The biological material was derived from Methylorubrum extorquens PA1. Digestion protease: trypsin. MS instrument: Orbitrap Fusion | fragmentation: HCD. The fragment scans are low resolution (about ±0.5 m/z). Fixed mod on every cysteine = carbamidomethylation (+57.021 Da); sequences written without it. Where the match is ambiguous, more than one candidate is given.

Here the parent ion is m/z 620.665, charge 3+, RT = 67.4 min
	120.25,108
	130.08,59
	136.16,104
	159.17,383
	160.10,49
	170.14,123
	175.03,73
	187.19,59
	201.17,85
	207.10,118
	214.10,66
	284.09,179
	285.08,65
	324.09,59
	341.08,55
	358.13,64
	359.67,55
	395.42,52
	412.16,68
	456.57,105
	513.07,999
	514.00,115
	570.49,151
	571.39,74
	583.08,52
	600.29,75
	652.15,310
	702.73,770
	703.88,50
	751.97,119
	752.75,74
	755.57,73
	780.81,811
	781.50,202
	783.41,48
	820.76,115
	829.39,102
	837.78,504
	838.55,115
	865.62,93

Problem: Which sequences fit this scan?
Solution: WNGVTYDIRPEAGLLR [very high]

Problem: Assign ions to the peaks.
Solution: 513.07 -> y9++; 780.81 -> y14++; 702.73 -> y12++; 837.78 -> y15++; 159.17 -> immonium W; 652.15 -> y11++; 284.09 -> b2-NH3+; 570.49 -> y10++; 751.97 -> y13++; 456.57 -> y8++; 136.16 -> immonium Y; 201.17 -> y3++; 755.57 -> y7+; 175.03 -> y1+; 358.13 -> b3+; 341.08 -> b3-NH3+

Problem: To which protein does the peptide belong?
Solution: 3-isopropylmalate dehydrogenase (leuB, A0AAX3WA53), residues 80 to 95.

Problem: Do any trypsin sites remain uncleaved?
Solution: No.